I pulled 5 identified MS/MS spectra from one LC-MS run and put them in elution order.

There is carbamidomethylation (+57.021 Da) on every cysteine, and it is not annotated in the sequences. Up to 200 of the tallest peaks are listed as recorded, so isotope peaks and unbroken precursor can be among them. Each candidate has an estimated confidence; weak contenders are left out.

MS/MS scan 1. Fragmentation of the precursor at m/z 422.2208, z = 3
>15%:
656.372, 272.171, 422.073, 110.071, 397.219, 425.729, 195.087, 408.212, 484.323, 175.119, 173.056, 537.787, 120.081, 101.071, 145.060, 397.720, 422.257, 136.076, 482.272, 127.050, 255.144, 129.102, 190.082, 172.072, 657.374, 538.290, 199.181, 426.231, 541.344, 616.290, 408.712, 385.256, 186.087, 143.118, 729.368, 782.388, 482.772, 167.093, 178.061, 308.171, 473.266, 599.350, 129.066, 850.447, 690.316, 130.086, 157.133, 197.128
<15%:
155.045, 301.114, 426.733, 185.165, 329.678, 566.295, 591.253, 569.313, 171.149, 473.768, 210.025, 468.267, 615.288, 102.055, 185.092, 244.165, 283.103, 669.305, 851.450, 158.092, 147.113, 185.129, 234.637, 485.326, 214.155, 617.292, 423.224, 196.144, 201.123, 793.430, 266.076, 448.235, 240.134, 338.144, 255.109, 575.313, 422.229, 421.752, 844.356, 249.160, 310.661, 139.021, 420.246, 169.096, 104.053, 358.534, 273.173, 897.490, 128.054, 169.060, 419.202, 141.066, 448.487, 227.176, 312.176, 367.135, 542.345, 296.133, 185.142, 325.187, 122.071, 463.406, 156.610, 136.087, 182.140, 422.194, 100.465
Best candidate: DGQLGHGDVLPR picked at isotope +1
Reliability: very strong, 99%
Chemical formula: C53H86N18O18
Bond coverage: 10 of 11
Species: Sus scrofa
Precursor neutral mass: 1263.641 Da (M+1 peak)
Fragment assignments:
y1: 175.12
y2: 272.17
y3: 385.26
y4: 484.32
y5: 599.35
y6: 656.37
y7: 793.43
y7^2+: 397.22
y8: 850.45
y8^2+: 425.73
y9^2+: 482.27
b2: 173.06
b3: 301.11
y1-NH3: 158.09
y2-NH3: 255.14
y9-H2O^2+: 473.27
y10-NH3^2+: 537.79
y11-NH3^2+: 566.30
b2-H2O: 155.05
b3-H2O: 283.10
b6-NH3: 591.25
b6-NH3^2+: 296.13
a2: 145.06
int. GH-CO: 167.09
int. GQ: 186.09
int. GH: 195.09
int. LGH: 308.17
int. GHGD: 367.14
imm Q: 101.07
imm H: 110.07
y2 13C: 273.17
y7^2+ 13C: 397.72
y8^2+ 13C: 426.23
y8^2+ 13C2: 426.73
y9-H2O^2+ 13C: 473.77
y9^2+ 13C: 482.77
y4 13C: 485.33
y10-NH3^2+ 13C: 538.29
y6 13C: 657.37
y8 13C: 851.45

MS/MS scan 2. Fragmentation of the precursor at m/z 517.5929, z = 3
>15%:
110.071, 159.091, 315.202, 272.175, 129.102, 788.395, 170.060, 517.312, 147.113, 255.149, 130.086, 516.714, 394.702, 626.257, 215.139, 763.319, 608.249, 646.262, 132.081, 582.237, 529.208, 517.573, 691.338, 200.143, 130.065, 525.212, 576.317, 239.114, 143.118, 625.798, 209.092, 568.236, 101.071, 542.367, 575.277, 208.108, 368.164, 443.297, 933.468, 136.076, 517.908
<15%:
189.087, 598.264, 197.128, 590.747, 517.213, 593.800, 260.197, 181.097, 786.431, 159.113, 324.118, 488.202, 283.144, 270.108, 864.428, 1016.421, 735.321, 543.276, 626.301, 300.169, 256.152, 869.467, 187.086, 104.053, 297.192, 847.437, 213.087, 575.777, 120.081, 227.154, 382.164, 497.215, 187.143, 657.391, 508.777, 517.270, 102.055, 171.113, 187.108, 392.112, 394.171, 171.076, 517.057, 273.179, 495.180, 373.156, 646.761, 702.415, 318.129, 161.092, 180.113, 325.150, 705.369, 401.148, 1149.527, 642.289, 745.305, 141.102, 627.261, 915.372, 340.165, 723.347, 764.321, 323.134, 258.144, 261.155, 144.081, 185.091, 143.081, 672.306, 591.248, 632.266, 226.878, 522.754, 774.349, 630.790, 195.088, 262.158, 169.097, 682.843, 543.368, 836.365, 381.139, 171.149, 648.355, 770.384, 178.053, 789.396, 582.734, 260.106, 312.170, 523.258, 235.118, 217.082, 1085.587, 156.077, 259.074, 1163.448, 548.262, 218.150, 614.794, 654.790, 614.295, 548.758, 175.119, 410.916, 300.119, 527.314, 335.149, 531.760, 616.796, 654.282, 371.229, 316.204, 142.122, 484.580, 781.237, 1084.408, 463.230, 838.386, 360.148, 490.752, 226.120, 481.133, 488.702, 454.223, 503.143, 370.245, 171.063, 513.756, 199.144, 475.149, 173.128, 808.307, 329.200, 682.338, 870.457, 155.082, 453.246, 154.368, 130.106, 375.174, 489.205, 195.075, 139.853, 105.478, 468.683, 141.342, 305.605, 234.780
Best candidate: WLTSEM[+15.9949]EDVKPAK picked at isotope +1
Reliability: very strong, 99%
Chemical formula: C68H108N16O23S
Bond coverage: 12 of 12
Precursor neutral mass: 1549.757 Da (M+1 peak)
Fragment assignments:
y1: 147.11
y2: 218.15
y3: 315.20
y4: 443.30
y5: 542.37
y6: 657.39
y6^2+: 329.20
y7: 786.43
y8: 933.47
y9^2+: 531.76
y10: 1149.53
y10^2+: 575.28
y11^2+: 625.80
y12^2+: 682.34
b2: 300.17
y1-H2O: 129.10
y1-NH3: 130.09
y3-H2O: 297.19
y8-CH4SO: 869.47
y9-H2O^2+: 522.75
y10-CH4SO^2+: 543.28
y11-CH4SO^2+: 593.80
y11-H2O^2+: 616.80
a2: 272.18
int. TSE-H2O: 300.12
int. TSE: 318.13
int. M[+15.9949]ED: 392.11
imm E: 102.06
imm M: 104.05
imm W: 159.09
y1-H2O 13C: 130.11
a2 13C: 273.18
y3 13C: 316.20
y9-H2O^2+ 13C: 523.26
y5 13C: 543.37
y10^2+ 13C: 575.78
y11^2+ 13C: 626.30
y12^2+ 13C: 682.84

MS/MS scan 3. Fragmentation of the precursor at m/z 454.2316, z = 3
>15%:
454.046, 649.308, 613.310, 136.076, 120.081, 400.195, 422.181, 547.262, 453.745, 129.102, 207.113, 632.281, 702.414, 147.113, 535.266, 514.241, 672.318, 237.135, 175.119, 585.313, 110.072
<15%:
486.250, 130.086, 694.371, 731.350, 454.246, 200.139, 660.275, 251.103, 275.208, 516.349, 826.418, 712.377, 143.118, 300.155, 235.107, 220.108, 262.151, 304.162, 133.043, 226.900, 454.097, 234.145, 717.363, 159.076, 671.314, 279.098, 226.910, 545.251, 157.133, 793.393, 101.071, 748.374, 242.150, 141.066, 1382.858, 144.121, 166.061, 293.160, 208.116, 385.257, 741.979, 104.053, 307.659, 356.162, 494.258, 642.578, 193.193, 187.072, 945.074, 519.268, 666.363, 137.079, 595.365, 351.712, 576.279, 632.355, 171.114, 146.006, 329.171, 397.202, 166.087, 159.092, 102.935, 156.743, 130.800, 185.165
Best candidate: VHYGGVVNLCSR
Reliability: very strong, 99%
Chemical formula: C58H93N19O17S
Bond coverage: 9 of 11
Precursor neutral mass: 1359.673 Da
Fragment assignments:
y1: 175.12
y2: 262.15
y3: 422.18
y4: 535.27
y5: 649.31
y6: 748.37
b2: 237.14
b3: 400.20
b5: 514.24
b6: 613.31
b7: 712.38
b8: 826.42
y5-NH3: 632.28
y6-NH3: 731.35
b4-H2O^2+: 220.11
b7-H2O: 694.37
a6: 585.31
imm H: 110.07
imm C(cam): 133.04
imm Y: 136.08
imm Y 13C: 137.08

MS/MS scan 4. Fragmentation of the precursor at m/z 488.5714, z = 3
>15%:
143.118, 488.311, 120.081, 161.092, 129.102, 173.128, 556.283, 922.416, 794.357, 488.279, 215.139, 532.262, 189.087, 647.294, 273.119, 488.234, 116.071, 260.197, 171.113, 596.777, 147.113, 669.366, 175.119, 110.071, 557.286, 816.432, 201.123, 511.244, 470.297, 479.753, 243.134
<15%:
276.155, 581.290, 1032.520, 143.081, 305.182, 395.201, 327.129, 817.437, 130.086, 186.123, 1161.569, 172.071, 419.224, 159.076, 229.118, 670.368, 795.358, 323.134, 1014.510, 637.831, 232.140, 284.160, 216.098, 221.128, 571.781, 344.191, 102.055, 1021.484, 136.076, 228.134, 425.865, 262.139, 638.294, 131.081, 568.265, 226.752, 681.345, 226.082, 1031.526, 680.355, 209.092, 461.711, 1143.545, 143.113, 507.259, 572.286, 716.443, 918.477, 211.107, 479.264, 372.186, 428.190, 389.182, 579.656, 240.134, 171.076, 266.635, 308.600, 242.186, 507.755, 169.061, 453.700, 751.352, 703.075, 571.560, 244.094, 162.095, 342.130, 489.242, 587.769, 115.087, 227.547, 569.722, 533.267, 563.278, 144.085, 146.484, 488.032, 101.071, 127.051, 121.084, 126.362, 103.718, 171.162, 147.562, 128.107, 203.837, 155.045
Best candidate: GLTGNVQFDHYGR
Reliability: very strong, 99%
Chemical formula: C64H94N20O20
Bond coverage: 11 of 12
Precursor neutral mass: 1462.692 Da
Fragment assignments:
y1: 175.12
y2: 232.14
y3: 395.20
y4: 532.26
y4^2+: 266.64
y5: 647.29
y6: 794.36
y7: 922.42
y7^2+: 461.71
y8: 1021.48
y8^2+: 511.24
y9^2+: 568.27
y10^2+: 596.78
b2: 171.11
y10-H2O^2+: 587.77
y11-H2O^2+: 638.29
a2: 143.12
int. TGN: 273.12
int. TGNV: 372.19
int. NVQF: 489.24
imm Q: 101.07
imm H: 110.07
imm F: 120.08
imm Y: 136.08
imm F 13C: 121.08
y4 13C: 533.27
y6 13C: 795.36

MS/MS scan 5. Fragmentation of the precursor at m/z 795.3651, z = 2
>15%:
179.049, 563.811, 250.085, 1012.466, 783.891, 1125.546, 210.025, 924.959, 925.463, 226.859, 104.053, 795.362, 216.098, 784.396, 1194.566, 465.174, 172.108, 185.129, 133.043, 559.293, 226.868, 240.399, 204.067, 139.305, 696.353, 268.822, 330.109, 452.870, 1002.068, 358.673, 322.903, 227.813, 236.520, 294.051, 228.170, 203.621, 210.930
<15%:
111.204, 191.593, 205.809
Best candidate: LAMLSHCQALSQAC
Reliability: strong, 90%
Chemical formula: C64H108N20O21S3
Bond coverage: 5 of 13
Species: Sus scrofa
Precursor neutral mass: 1588.716 Da
Fragment assignments:
y1: 179.05
y2: 250.09
y4: 465.17
b2: 185.13
b9: 1012.47
b10: 1125.55
b11-H2O: 1194.57
parent^2+: 795.36
imm M: 104.05
imm C(cam): 133.04

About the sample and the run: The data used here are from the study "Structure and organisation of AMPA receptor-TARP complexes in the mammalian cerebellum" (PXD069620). The sample originates from Sus scrofa domesticus. Experimental condition: material: cerebellar synaptosome AMPA receptor complexes; treatment: GluA4 nanobody (Nb74) pull-down. Protease for the digest: trypsin. MS2 spectra: HCD, acquired on Q Exactive Plus.